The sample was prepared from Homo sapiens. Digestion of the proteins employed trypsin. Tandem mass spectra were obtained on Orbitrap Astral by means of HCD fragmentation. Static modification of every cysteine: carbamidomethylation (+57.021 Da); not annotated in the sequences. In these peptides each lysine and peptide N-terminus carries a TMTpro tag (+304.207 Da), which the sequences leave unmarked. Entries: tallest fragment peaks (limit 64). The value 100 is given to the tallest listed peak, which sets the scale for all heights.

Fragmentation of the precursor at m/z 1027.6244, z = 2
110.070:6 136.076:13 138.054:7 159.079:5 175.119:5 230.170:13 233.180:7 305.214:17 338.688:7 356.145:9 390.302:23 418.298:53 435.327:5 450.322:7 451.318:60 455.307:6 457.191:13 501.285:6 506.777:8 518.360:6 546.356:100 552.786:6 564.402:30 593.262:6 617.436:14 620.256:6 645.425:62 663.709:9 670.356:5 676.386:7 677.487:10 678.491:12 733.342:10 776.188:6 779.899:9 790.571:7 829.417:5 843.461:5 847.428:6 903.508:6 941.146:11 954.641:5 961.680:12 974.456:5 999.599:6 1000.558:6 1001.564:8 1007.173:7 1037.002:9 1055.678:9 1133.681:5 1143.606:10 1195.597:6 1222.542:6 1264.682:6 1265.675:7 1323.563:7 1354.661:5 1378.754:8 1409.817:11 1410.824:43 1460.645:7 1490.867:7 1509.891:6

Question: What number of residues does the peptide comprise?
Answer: It contains 12 residues.

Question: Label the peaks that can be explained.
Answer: y1 = 451.318 | y2 = 564.402 | y3 = 677.487 | y4 = 790.571 | y9 = 1409.817 | b1 = 418.298 | b2 = 546.356 | b3 = 645.425 | b6 = 1000.558 | b8 = 1264.682 | a1 = 390.302 | a2 = 518.360 | a3 = 617.436 | int. PEE = 356.145 | int. PEET = 457.191 | int. PEETY = 620.256 | int. PEETYL = 733.342 | immonium Y = 136.076 | tag ion = 305.214 | b8 isotope = 1265.675

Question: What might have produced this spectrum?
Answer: IQVPEETYLILK
Probability: 99%

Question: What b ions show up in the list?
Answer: b1, b2, b3, b6 and b8.

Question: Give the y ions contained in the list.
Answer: y1, y2, y3, y4 and y9.

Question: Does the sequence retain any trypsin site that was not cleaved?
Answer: Zero missed sites.

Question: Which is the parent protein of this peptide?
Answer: Adenylate cyclase type 8 (ADCY8, P40145), residues 1130 to 1141.